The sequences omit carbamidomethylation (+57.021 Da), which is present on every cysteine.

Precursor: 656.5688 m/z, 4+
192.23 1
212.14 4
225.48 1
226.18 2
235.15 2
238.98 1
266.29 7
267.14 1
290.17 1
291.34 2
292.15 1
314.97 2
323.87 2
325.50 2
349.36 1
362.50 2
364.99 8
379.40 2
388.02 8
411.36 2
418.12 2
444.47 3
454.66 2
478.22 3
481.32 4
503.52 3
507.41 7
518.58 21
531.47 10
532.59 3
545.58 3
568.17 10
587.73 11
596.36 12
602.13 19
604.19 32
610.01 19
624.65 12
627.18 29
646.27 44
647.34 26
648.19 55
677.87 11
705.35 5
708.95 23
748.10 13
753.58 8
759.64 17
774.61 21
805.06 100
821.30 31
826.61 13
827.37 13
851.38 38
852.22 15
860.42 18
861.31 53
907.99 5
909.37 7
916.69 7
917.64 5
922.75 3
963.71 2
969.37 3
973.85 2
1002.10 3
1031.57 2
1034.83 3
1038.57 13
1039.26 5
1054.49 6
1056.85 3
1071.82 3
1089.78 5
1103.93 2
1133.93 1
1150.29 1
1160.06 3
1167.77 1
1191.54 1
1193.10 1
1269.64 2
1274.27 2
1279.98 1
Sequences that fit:
* (+26)-QGPGPSRDYSHYYTTIQDLRDK | 80%
* none of these | 20%
Precursor neutral mass: 2622.246 Da
Matched peaks:
y20^3+	805.06
y5	646.27
b8	821.30
y10^2+	627.18
y6	774.61
y12^3+	518.58
b21^3+	826.61
y4	531.47
y18^3+	753.58
y6^2+	388.02
y4^2+	266.29
b10-17	1054.49
b2	212.14
y4 isotope	532.59

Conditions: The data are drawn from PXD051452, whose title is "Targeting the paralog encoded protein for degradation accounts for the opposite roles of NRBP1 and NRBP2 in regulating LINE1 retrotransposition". The specimen is from Homo sapiens. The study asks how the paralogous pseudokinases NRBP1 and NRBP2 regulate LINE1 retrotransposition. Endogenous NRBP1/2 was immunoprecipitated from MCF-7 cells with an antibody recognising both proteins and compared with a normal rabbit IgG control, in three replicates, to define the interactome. Recorded for this sample: strain: MCF-7; material: cells; extract: immunoprecipitate, in-gel trypsin digest. The protease used was trypsin. Fragment m/z values are accurate only to about 0.5.